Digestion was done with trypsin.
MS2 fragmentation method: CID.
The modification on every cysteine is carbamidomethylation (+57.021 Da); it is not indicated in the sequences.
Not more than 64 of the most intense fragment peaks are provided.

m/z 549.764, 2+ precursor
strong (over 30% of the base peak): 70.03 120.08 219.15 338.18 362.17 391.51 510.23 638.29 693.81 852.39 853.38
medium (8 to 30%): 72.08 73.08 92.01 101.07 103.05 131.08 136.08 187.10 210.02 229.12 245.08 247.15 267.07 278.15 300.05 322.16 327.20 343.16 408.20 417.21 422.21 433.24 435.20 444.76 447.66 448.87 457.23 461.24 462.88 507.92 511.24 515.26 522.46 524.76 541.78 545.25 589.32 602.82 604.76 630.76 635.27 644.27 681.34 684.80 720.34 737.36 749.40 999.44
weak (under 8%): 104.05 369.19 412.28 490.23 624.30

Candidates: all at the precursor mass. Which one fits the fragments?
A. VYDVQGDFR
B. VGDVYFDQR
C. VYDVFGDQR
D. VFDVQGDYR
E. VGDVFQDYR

(D)
The b and y ion matches total 1 for A, 2 for B, 3 for C, 9 for D and 2 for E.

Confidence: 99%
Labelled peaks: 338.18 = y2; 510.23 = y4; 638.29 = y5; 737.36 = y6; 369.19 = y6++; 852.39 = y7; 999.44 = y8; 362.17 = b3; 461.24 = b4; 435.20 = y3-H2O; 720.34 = y6-NH3; 219.15 = a2; 490.23 = FDVQ internal; 72.08 = immonium V; 101.07 = immonium Q; 120.08 = immonium F; 136.08 = immonium Y